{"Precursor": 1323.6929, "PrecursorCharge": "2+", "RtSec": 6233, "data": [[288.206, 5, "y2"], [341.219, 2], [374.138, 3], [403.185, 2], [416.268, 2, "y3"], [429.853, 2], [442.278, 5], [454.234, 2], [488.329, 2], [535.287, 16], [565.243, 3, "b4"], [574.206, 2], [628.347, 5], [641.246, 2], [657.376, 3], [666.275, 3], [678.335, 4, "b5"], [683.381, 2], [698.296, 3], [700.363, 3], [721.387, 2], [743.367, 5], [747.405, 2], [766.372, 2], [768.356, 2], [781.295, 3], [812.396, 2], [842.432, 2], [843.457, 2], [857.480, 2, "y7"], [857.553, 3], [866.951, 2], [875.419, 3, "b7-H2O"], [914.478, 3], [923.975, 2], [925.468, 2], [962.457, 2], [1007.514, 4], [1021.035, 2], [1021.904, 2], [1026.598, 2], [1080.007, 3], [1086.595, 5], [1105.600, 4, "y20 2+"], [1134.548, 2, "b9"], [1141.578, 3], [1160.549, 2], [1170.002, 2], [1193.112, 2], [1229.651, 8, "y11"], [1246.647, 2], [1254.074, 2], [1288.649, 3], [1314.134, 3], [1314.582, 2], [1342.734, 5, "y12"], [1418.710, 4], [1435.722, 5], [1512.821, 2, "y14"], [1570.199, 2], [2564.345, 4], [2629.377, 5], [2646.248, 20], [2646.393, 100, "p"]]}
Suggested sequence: YC[Propionamide]VQLSQIQGLIGSVEEQLAQLR
Probability: 0.90
Also possible: none
Modifications: propionamide on C2
Chemical formula: C115H192N32O37S
Theoretical neutral mass: 2645.3847 Da
Mass error: -5.1 ppm
Intensity explained: 45%
Bonds covered: 9 of 22
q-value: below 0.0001
Order taken from the database: Y1-V3, S6-Q9, G10-L11, G13-E16, E17-A20, L22-R23

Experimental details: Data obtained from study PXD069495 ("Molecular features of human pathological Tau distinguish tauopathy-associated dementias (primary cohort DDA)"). The sample was sourced from Homo sapiens. Recorded for this sample: material: cerebral cortex; clinical group: Alzheimer disease; extract: sarkosyl-insoluble fraction. Cleavage enzyme: trypsin. The experiment used timsTOF Pro as its mass spectrometer.